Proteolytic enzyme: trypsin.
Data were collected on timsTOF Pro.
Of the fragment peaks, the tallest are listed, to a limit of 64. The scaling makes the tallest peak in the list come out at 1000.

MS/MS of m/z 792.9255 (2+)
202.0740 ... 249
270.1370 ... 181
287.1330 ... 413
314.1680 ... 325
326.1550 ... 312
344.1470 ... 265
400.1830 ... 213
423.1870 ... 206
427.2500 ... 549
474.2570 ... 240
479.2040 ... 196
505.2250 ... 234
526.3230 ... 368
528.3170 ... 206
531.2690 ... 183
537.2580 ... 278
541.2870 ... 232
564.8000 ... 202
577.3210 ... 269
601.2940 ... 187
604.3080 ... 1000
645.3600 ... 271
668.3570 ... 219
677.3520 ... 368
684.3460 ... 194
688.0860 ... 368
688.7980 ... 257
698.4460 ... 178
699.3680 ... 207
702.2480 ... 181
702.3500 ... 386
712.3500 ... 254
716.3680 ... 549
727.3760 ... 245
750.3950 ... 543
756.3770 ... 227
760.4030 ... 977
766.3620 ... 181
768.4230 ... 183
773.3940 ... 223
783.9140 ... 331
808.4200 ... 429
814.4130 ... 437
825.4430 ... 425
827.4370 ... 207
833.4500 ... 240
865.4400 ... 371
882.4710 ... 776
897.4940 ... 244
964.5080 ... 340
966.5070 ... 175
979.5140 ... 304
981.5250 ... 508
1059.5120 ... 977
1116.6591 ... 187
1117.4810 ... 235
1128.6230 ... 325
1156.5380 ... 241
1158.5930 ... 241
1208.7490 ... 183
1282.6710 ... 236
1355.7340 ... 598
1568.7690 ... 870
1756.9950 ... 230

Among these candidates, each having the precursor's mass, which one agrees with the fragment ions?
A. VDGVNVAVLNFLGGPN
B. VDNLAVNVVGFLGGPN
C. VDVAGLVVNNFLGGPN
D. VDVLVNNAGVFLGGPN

(D)

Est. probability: 0.99
Labelled peaks: 287.1330 y3; 314.1680 b3; 427.2500 b4; 526.3230 b5; 604.3080 y6; 760.4030 y8; 783.9140 prec-H2O++; 808.4200 b8-NH3; 814.4130 y9-NH3; 825.4430 b8; 865.4400 b9-NH3; 882.4710 b9; 964.5080 b10-NH3; 981.5250 b10; 1059.5120 y11; 1128.6230 b11; 1158.5930 y12; 1355.7340 b14